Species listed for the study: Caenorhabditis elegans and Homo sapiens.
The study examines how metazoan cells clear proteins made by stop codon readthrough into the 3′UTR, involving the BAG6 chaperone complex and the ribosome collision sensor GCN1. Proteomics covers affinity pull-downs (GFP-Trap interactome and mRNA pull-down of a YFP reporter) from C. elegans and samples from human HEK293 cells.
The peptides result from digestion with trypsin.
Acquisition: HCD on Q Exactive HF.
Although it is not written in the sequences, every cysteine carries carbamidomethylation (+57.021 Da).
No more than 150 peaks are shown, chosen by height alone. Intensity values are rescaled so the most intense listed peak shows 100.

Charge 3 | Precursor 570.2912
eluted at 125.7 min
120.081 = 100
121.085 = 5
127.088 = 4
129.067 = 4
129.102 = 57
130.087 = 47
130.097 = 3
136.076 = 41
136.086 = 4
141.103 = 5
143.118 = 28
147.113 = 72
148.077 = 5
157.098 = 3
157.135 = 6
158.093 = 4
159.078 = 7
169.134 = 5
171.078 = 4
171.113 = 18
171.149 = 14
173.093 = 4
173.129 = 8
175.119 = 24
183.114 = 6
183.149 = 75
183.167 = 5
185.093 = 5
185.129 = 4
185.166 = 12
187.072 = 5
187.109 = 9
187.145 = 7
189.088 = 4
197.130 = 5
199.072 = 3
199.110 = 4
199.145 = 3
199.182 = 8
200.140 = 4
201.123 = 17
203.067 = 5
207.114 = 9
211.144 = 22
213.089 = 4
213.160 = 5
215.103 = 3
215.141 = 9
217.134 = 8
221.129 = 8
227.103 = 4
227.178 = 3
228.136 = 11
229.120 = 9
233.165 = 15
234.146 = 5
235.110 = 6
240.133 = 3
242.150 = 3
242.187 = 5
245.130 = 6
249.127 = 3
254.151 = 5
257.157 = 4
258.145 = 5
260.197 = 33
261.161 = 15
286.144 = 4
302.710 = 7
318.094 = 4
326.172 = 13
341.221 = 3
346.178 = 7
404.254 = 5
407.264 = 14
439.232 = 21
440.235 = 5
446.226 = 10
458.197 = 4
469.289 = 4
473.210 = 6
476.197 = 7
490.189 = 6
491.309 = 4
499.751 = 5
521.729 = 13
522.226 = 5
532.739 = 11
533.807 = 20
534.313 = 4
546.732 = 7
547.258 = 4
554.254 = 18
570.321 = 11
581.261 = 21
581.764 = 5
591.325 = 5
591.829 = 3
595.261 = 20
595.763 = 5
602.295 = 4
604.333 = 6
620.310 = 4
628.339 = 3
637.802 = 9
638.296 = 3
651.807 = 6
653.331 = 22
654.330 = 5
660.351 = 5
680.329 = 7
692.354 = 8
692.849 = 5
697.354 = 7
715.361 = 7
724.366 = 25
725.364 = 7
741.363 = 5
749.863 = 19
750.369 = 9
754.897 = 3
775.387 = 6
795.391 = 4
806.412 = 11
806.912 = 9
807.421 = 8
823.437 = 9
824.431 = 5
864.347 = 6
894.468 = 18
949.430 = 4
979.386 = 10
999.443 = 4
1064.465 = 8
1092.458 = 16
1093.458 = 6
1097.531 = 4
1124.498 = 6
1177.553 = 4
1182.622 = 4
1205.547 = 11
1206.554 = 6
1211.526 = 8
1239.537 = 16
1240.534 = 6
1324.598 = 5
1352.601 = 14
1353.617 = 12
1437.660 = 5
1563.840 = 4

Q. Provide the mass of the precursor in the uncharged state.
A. It comes to 1707.852 Da, via (m/z − 1.00728) × 3.

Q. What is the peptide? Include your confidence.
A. PLDSDDERNFLFLK (99%)

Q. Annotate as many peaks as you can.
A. 120.081 = immonium F, 121.085 = immonium F+i, 129.102 = y1-H2O, 130.087 = y1-NH3, 147.113 = y1, 183.149 = a2, 211.144 = b2, 242.187 = y2-H2O, 260.197 = y2, 318.094 = int. DSD, 326.172 = b3, 407.264 = y3, 469.289 = y7(2+), 521.729 = b9(2+), 522.226 = b9(2+)+i, 533.807 = y8(2+), 534.313 = y8(2+)+i, 591.325 = y9(2+), 591.829 = y9(2+)+i, 595.261 = b10(2+), 595.763 = b10(2+)+i, 651.807 = b11(2+), 692.354 = y11(2+), 692.849 = y11(2+)+i, 741.363 = y12-NH3(2+), 749.863 = y12(2+), 750.369 = y12(2+)+i, 806.412 = y13(2+), 806.912 = y13(2+)+i, 807.421 = y13(2+)+2i

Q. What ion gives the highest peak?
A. The ion immonium F accounts for m/z 120.081: the immonium ion of phenylalanine.

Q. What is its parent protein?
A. Small ribosomal subunit protein uS7m (mrps-7, Q95Q11, Caenorhabditis elegans), residues 42 to 55.

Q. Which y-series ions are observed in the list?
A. y1, y2, y3, y7, y8, y9, y11, y12 and y13.